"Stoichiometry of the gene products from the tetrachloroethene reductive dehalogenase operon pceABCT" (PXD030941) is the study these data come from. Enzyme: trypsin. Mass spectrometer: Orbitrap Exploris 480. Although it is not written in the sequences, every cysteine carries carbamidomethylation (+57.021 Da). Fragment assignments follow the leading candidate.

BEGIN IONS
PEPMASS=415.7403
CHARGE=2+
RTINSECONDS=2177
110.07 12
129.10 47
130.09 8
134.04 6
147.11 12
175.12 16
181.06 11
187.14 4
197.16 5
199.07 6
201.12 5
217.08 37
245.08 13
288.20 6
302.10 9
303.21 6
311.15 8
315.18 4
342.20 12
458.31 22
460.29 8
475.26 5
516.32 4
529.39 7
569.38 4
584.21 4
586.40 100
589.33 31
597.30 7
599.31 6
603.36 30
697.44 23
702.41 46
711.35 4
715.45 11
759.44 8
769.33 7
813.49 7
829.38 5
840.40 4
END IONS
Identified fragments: 147.11 y1 +K; 303.21 y2 +R; 529.39 y4 +LI; 586.40 y5 +G; 715.45 y6 +E; 245.08 b2 +DE; 302.10 b3 +G; 129.10 y1-H2O; 130.09 y1-NH3; 697.44 y6-H2O; 217.08 a2
Proposed peptide: DEGLIRK, 99%
Molecular formula: C35H63N11O12
Theoretical neutral mass: 829.4658 Da
Mass error: +0.3 ppm
Share of listed intensity explained: 48%
Bonds covered: 5 of 6
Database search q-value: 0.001
Precursor neutral mass: 829.466 Da
Peptide ends: one end was not made by the enzyme
Stretches of unproven order: none